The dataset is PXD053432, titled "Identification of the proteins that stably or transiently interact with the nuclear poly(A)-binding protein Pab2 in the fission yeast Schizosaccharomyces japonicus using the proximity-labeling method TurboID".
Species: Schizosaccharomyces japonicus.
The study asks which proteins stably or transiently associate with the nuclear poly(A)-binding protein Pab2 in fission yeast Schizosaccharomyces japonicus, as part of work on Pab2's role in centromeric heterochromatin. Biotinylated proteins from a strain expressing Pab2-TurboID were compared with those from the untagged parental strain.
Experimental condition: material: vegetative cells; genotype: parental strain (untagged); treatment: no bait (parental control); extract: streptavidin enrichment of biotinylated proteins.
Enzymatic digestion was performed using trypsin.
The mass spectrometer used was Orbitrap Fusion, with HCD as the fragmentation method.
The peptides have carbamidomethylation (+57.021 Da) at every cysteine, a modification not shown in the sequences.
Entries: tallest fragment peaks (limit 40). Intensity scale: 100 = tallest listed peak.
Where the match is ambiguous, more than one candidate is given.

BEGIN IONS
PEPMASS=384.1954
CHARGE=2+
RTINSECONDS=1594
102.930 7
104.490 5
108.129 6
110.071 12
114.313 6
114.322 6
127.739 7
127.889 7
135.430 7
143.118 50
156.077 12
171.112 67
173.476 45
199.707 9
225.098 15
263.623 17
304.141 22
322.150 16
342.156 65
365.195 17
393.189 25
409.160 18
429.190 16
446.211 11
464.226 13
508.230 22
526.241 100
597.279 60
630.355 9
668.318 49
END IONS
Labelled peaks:
342.16,y2 +HW
429.19,y3 +S
526.24,y4 +P
263.62,y4++
597.28,y5 +A
668.32,y6 +A
171.11,b2 +VA
508.23,y4-H2O
143.12,a2
225.10,int SH
304.14,int PSH-H2O
322.15,int PSH
393.19,int APSH
110.07,immonium H
Candidate: VAAPSHW
Chance of being right: 99%
Other possibilities: none close
Modified residues: none | Calculated monoisotopic mass: 766.3762 Da | Error: +0.0 ppm | Matched intensity: 74% | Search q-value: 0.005 | Source protein: 40S ribosomal protein S4 (rps402, B6K6J1) | Stretches of unproven order: H6-W7